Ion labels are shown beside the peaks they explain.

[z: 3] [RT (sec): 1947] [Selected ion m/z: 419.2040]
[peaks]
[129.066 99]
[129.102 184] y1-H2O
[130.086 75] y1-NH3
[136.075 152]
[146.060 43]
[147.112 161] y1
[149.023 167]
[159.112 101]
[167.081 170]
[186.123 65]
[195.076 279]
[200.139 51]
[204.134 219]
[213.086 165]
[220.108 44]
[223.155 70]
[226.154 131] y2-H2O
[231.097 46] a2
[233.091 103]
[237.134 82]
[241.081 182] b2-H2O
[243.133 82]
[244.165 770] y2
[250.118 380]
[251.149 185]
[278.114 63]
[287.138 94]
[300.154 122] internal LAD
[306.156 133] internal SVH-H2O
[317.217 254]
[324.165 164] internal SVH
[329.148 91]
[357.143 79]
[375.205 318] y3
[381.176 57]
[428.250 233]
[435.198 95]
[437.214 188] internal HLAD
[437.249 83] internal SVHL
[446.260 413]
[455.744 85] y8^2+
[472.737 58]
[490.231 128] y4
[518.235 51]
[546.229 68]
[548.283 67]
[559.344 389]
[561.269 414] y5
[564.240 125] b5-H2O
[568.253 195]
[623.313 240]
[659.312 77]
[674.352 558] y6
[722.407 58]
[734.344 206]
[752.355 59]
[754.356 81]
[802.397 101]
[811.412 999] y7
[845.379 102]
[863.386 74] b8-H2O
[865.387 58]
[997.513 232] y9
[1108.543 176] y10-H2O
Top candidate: EESVHLADMPK
Conf.: secure, 99%
Other candidates: n/a
Formula: C53H86N14O19S | Precursor error: -1.0 ppm | Intensity explained: 49% | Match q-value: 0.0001 | Observed mass: 1254.590 Da
Likely interfering peptide: NYIEIGK [z=2] - y2 204.134, b2 278.114, y3 317.217, y4 446.260, y5 559.344, y6 722.407

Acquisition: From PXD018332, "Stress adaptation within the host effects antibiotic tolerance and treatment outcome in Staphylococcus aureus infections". The sample was prepared from Staphylococcus aureus. The study asks how host-mediated stress (acidic pH, neutrophils, murine abscesses) and antibiotic treatment promote antibiotic-tolerant persisters in Staphylococcus aureus. Proteomics of insoluble protein fractions was used to link protein aggregation with dormancy and regrowth. Sample conditions: extract: insoluble protein fraction, trypsin digest. The proteins had been digested by trypsin. Recorded on Q Exactive.